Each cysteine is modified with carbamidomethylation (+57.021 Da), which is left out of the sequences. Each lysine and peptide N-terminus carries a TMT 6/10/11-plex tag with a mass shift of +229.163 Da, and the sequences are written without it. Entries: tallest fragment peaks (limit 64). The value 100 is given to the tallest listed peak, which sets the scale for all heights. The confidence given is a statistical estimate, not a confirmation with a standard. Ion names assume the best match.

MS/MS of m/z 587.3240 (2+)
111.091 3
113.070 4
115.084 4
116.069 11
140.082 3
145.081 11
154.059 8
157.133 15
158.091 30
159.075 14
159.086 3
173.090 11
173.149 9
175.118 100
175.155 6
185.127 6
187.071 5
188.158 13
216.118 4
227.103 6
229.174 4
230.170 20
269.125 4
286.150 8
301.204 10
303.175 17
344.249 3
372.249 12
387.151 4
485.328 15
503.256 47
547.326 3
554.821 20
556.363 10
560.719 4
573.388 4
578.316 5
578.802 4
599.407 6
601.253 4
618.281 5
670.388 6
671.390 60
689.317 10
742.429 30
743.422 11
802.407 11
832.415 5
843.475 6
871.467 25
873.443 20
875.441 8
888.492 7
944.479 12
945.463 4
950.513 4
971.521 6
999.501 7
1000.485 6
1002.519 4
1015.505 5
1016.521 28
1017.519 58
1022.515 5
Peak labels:
157.133,internal-AI-28
158.091,y1-17
159.075,internal-AD-28
175.118,y1
185.127,internal-AI
187.071,internal-AD
230.170,tag ion
286.150,y2-17
301.204,b1
303.175,y2
344.249,a2
372.249,b2
387.151,internal-ADAE
485.328,b3
503.256,y4
556.363,b4
578.316,p-18^2
578.802,p-17^2
601.253,y5-17
618.281,y5
671.390,b5
689.317,y6
742.429,b6
802.407,y7
843.475,a7
871.467,b7
873.443,y8
Sequence: AAIADAEQR, 0.99
Modified residues: only the fixed ones
Elemental formula: C46[13C]4H85N14[15N]O17
Theoretical neutral mass: 1172.6352 Da
Mass error: -1.5 ppm
Backbone bonds with an ion: 8 of 8
Measured neutral mass: 1172.633 Da
Specificity: one end was not made by the enzyme

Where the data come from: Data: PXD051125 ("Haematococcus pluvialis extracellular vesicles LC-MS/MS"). Enzyme used for proteolysis: trypsin.